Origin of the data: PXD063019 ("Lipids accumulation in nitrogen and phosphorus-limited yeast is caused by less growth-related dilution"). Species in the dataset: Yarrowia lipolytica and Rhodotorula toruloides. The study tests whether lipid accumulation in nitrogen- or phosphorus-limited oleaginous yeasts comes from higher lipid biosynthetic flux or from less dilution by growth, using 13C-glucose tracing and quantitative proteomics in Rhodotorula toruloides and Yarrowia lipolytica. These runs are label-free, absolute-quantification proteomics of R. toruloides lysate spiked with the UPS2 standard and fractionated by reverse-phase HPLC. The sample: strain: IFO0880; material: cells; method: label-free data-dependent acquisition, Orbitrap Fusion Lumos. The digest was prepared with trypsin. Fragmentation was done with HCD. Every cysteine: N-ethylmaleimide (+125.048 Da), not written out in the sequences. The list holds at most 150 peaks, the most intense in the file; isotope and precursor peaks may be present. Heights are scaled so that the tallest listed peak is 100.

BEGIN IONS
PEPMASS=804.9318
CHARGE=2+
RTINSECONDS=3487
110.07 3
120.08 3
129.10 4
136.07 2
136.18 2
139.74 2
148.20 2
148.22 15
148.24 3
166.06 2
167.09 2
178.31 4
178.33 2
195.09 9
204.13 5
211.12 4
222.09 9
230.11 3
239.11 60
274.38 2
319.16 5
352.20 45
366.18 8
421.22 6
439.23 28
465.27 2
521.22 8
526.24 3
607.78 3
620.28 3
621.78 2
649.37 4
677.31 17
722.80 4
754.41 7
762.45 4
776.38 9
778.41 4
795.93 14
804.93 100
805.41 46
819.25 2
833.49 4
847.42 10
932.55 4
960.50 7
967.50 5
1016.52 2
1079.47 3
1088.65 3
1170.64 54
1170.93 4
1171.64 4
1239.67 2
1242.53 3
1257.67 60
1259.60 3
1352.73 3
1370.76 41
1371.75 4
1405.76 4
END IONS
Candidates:
1. THLSPILAVGVSDDGK (confidence 99%)
Molecular formula: C70H117N19O24; Error: -1.8 ppm; Matched intensity: 77%; Neutral mass: 1607.849 Da
Fragment matches: 804.93 (p^2+), 239.11 (b2), 1257.67 (y13), 1170.64 (y12), 352.20 (b3), 1370.76 (y14), 439.23 (b4), 677.31 (y7), 795.93 (p-H2O^2+), 847.42 (y9), 776.38 (y8), 521.22 (y5), 754.41 (y15^2+), 960.50 (y10), 421.22 (b4-H2O), 319.16 (y3), 204.13 (y2), 649.37 (b6), 1371.75 (y14 isotope), 762.45 (b7), 1171.64 (y12 isotope), 211.12 (a2), 932.55 (b9), 833.49 (b8), 1405.76 (b14), 129.10 (y1-H2O), 1088.65 (b11), 110.07 (imm H), 620.28 (y6), 1352.73 (y14-H2O), 1239.67 (y13-H2O)